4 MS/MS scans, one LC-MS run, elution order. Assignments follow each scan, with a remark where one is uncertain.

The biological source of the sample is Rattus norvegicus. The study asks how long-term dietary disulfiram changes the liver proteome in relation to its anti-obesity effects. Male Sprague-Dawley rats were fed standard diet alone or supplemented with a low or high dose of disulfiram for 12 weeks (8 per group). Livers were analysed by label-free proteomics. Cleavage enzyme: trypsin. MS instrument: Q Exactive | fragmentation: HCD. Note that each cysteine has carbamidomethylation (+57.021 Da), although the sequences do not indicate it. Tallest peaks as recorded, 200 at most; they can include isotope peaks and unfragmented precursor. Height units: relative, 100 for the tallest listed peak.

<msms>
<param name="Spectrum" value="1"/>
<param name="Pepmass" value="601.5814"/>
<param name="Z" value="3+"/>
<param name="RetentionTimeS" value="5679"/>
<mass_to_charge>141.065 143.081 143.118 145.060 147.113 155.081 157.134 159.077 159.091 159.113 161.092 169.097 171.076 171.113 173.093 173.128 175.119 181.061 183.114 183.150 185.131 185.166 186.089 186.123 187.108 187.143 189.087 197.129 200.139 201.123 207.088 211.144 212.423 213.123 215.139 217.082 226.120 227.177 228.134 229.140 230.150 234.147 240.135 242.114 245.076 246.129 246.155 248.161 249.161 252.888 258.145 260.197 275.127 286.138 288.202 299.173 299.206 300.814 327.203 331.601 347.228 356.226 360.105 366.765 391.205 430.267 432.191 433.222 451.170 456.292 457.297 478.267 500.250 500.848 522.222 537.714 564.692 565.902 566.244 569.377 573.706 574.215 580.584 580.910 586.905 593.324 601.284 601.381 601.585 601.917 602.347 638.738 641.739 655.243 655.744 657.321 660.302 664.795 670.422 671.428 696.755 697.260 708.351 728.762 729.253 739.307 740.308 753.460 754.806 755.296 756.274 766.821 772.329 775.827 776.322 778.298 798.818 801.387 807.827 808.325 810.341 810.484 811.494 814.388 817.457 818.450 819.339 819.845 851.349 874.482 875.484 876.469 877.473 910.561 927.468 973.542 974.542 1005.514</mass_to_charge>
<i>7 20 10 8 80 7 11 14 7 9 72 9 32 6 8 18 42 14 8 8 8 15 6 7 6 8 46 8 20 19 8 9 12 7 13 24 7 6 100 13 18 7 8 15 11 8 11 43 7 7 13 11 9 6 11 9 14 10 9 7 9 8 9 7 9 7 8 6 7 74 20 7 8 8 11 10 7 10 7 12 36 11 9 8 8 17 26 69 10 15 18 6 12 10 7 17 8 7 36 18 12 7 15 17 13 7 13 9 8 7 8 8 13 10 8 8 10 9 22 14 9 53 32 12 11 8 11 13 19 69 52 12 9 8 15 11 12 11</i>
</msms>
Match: TSACFEPSLDYM[Oxidation]VTK, carrying a potassium ion in place of a proton (+37.956 Da) at an undetermined site, probability 90%
Annotation: 147.11 (y1+) | 248.16 (y2+) | 347.23 (y3+) | 657.32 (y5+) | 807.83 (y13++) | 851.35 (y14++) | 189.09 (b2+) | 230.15 (y2-H2O+) | 430.27 (y4-CH4SO+) | 798.82 (y13-H2O++) | 171.08 (b2-H2O+) | 242.11 (b3-H2O+) | 161.09 (a2+) | 601.59 (parent+++) | 249.16 (y2+ iso1) | 601.92 (parent+++ iso1) | 808.33 (y13++ iso1)

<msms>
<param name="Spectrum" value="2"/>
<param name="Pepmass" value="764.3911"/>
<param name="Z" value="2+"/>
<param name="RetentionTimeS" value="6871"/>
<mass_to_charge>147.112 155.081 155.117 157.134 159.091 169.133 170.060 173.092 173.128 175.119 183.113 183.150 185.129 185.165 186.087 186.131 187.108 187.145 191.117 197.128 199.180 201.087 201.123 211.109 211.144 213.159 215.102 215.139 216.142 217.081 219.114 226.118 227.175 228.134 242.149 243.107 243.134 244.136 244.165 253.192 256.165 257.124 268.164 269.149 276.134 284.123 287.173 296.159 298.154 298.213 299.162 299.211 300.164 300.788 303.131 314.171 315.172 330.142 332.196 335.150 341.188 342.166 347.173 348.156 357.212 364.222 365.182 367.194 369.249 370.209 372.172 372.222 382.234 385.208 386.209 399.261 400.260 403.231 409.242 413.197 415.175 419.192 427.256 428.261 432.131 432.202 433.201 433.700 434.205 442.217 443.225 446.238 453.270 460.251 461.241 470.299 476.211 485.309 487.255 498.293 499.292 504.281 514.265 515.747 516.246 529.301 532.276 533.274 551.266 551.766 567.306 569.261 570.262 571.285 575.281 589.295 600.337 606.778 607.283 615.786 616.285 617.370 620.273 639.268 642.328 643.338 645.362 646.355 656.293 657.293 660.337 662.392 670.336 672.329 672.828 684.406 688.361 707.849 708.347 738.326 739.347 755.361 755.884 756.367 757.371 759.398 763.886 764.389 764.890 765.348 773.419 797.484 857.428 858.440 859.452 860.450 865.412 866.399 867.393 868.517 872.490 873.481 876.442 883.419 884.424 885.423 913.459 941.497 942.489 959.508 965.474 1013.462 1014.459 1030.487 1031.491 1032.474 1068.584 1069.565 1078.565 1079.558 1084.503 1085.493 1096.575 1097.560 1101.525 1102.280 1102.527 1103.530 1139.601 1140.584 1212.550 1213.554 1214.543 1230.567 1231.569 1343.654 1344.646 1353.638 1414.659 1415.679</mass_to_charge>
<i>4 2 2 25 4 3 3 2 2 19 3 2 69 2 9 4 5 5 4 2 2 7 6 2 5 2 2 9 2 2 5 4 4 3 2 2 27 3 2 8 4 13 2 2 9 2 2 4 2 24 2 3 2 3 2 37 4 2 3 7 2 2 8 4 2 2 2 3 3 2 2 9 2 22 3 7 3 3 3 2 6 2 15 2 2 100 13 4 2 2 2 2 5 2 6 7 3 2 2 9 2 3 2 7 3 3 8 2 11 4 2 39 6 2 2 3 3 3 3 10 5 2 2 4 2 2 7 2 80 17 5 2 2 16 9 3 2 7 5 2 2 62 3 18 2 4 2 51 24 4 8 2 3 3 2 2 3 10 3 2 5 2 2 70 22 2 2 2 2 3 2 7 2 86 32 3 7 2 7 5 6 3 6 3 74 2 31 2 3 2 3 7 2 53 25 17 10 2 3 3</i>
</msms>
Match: LALEAFQVSHPCR, probability 99%
Annotation: 175.12 (y1+) | 335.15 (y2+) | 432.20 (y3+) | 569.26 (y4+) | 656.29 (y5+) | 755.36 (y6+) | 883.42 (y7+) | 442.22 (y7++) | 1030.49 (y8+) | 515.75 (y8++) | 1101.53 (y9+) | 551.27 (y9++) | 1230.57 (y10+) | 615.79 (y10++) | 1343.65 (y11+) | 672.33 (y11++) | 707.85 (y12++) | 185.13 (b2+) | 298.21 (b3+) | 427.26 (b4+) | 498.29 (b5+) | 645.36 (b6+) | 773.42 (b7+) | 872.49 (b8+) | 1096.58 (b10+) | 415.18 (y3-NH3+) | 639.27 (y5-NH3+) | 865.41 (y7-H2O+) | 866.40 (y7-NH3+) | 1013.46 (y8-NH3+) | 1084.50 (y9-NH3+) | 1212.55 (y10-H2O+) | 606.78 (y10-H2O++) | 409.24 (b4-H2O+) | 942.49 (b9-NH3+) | 1078.57 (b10-H2O+) | 157.13 (a2+) | 399.26 (a4+) | 470.30 (a5+) | 1068.58 (a10+) | 764.39 (parent++) | 173.09 (internal-EA-CO) | 187.11 (internal-VS) | 191.12 (internal-AF-CO) | 201.09 (internal-EA) | 215.14 (internal-LE-CO) | 219.11 (internal-AF) | 228.13 (internal-QV) | 243.13 (internal-LE) | 276.13 (internal-FQ) | 296.16 (internal-ALE-H2O) | 314.17 (internal-ALE) | 330.14 (internal-EAF-H2O) | 347.17 (internal-AFQ) | 348.16 (internal-EAF) | 385.21 (internal-ALEA) | 446.24 (internal-AFQV) | 461.24 (internal-LEAF) | 476.21 (internal-EAFQ) | 186.13 (b2+ iso1) | 216.14 (internal-LE-CO iso1) | 244.14 (internal-LE iso1) | 315.17 (internal-ALE iso1) | 386.21 (internal-ALEA iso1) | 428.26 (b4+ iso1) | 433.20 (y3+ iso1) | 434.21 (y3+ iso2) | 499.29 (b5+ iso1) | 516.25 (y8++ iso1) | 551.77 (y9++ iso1) | 570.26 (y4+ iso1) | 607.28 (y10-H2O++ iso1) | 616.29 (y10++ iso1) | 657.29 (y5+ iso1) | 672.83 (y11++ iso1) | 708.35 (y12++ iso1) | 756.37 (y6+ iso1) | 757.37 (y6+ iso2) | 764.89 (parent++ iso1) | 884.42 (y7+ iso1) | 885.42 (y7+ iso2) | 1014.46 (y8-NH3+ iso1) | 1031.49 (y8+ iso1) | 1102.53 (y9+ iso1) | 1103.53 (y9+ iso2) | 1231.57 (y10+ iso1) | 1344.65 (y11+ iso1)

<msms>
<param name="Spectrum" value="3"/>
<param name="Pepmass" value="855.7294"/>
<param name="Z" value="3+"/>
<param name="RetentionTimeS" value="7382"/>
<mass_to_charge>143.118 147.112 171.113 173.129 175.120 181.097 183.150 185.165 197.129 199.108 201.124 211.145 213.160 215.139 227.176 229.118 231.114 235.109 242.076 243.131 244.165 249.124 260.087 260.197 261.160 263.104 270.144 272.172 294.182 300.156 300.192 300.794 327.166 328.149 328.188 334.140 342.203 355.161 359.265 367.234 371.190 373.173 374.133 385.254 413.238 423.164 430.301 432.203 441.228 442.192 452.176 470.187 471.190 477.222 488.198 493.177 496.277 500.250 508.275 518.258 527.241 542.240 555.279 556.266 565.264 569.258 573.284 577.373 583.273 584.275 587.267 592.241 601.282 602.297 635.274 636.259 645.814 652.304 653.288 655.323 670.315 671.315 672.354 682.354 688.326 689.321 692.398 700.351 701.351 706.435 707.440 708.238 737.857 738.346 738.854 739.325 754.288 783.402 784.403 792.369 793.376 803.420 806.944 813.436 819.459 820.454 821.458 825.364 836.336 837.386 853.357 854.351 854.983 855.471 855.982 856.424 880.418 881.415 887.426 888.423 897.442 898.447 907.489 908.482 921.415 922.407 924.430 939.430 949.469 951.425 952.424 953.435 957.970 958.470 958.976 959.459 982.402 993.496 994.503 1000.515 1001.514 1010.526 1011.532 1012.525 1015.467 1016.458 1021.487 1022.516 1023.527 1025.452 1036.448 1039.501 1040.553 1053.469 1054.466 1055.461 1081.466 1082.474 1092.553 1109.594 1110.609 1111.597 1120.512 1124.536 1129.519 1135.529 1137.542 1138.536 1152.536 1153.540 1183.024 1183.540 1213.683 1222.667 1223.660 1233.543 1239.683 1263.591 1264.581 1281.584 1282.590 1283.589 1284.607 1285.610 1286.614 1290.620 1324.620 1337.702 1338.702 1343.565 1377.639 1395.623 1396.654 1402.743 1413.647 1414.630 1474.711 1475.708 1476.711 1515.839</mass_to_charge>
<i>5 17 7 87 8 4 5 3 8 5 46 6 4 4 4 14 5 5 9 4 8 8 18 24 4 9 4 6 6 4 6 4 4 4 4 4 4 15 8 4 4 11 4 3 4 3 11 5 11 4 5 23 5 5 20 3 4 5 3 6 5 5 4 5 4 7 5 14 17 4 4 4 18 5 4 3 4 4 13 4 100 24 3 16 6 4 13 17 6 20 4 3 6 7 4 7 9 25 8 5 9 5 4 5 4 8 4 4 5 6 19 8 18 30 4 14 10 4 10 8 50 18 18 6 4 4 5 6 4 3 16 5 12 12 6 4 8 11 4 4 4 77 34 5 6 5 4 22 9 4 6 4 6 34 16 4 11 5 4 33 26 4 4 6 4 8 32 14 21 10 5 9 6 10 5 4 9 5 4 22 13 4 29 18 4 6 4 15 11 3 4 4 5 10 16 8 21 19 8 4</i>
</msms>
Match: SIVN[Ammonia-loss]NGHSFNVEFDDSQDFAVLK, probability 20%; or SIVNN[Ammonia-loss]GHSFNVEFDDSQDFAVLK, probability 20%
The fragments leave the site open.
Annotation (first sequence): 147.11 (y1+) | 260.20 (y2+) | 359.27 (y3+) | 430.30 (y4+) | 577.37 (y5+) | 692.40 (y6+) | 820.45 (y7+) | 907.49 (y8+) | 1022.52 (y9+) | 1137.54 (y10+) | 1284.61 (y11+) | 1413.65 (y12+) | 887.43 (y15++) | 1183.02 (y21++) | 201.12 (b2+) | 300.19 (b3+) | 792.37 (b8+) | 939.43 (b9+) | 1053.47 (b10+) | 527.24 (b10++) | 1152.54 (b11+) | 1281.58 (b12+) | 803.42 (y7-NH3+) | 1120.51 (y10-NH3+) | 921.42 (b9-H2O+) | 922.41 (b9-NH3+) | 1036.45 (b10-NH3+) | 1135.53 (b11-NH3+) | 173.13 (a2+) | 334.14 (internal-DFA) | 821.46 (y7+ iso1) | 1023.53 (y9+ iso1) | 1054.47 (b10+ iso1) | 1055.46 (b10+ iso2) | 1138.54 (y10+ iso1) | 1153.54 (b11+ iso1) | 1282.59 (b12+ iso1) | 1283.59 (b12+ iso2) | 1285.61 (y11+ iso1) | 1286.61 (y11+ iso2)

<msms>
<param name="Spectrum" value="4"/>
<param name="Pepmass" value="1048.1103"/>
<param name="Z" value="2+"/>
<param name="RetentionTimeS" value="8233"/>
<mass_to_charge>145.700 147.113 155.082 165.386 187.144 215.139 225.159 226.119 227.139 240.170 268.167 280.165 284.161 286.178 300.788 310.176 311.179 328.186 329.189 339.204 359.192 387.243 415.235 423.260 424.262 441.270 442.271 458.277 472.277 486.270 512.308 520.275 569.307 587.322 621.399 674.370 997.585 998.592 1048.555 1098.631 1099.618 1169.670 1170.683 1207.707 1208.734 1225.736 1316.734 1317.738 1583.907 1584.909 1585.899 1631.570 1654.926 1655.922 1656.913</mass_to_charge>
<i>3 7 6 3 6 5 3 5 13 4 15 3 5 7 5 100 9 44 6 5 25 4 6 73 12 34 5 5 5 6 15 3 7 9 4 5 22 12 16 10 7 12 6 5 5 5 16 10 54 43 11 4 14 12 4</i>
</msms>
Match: [Formyl]-VVTIAPGLFATPLLTTLPDK, probability 90%
Annotation: 147.11 (y1+) | 359.19 (y3+) | 472.28 (y4+) | 674.37 (y6+) | 1169.67 (y11+) | 1316.73 (y12+) | 1583.91 (y15+) | 1654.93 (y16+) | 227.14 (b2+) | 328.19 (b3+) | 441.27 (b4+) | 512.31 (b5+) | 997.59 (b10+) | 1098.63 (b11+) | 310.18 (b3-H2O+) | 423.26 (b4-H2O+) | 155.08 (internal-PG) | 187.14 (internal-TI-CO) | 215.14 (internal-TI) | 226.12 (internal-APG) | 268.17 (internal-PGL) | 286.18 (internal-TIA) | 339.20 (internal-IAPG) | 415.24 (internal-PGLF) | 486.27 (internal-PGLFA) | 587.32 (internal-PGLFAT) | 311.18 (b3-H2O+ iso1) | 329.19 (b3+ iso1) | 424.26 (b4-H2O+ iso1) | 442.27 (b4+ iso1) | 998.59 (b10+ iso1) | 1170.68 (y11+ iso1) | 1317.74 (y12+ iso1) | 1584.91 (y15+ iso1) | 1655.92 (y16+ iso1) | 1656.91 (y16+ iso2)